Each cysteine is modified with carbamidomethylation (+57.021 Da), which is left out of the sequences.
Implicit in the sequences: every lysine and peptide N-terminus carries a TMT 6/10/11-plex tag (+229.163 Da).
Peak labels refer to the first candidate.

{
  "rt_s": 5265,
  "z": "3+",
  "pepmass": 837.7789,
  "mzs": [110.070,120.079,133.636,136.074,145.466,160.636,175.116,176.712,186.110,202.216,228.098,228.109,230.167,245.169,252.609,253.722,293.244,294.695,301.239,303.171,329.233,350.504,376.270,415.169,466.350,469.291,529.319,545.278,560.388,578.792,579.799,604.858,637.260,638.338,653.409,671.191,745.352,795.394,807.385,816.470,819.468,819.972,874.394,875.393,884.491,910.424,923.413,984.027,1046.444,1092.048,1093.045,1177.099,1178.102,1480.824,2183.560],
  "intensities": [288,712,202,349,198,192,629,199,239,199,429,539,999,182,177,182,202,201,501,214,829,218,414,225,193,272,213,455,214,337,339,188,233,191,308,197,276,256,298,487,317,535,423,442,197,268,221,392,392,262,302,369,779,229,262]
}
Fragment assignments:
136.074	imm Y
175.116	y1
230.167	whole tag
301.239	a1
329.233	b1
415.169	y3-NH3
545.278	y4
653.409	b5
745.352	y6
816.470	b6
819.468	b14^2+
819.972	b14^2+ isotope
874.394	y7
875.393	y7 isotope
984.027	b17^2+
1046.444	y9
1092.048	y20^2+
Hits: {"VIGPGYPIRALVGDEAELPCR": "90%"}
Modified residues: only the fixed ones
Molecular formula: C109[13C]4H184N29[15N]O32S
Calculated monoisotopic mass: 2510.3518 Da
Protein match: Myelin-oligodendrocyte glycoprotein (Mog, Q61885)
Position in protein: 33-53
Species: Mus musculus

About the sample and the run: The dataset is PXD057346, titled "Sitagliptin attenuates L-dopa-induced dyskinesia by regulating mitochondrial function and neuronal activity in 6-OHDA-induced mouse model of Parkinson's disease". This one is from Mus musculus. Recorded for this sample: run type: fraction series; material: striatum; mixed conditions: vehicle + L-dopa and sitagliptin + L-dopa; fraction: fraction 11. The digesting enzyme was trypsin. Fragmentation was carried out by HCD, with Orbitrap Exploris 240 as the instrument.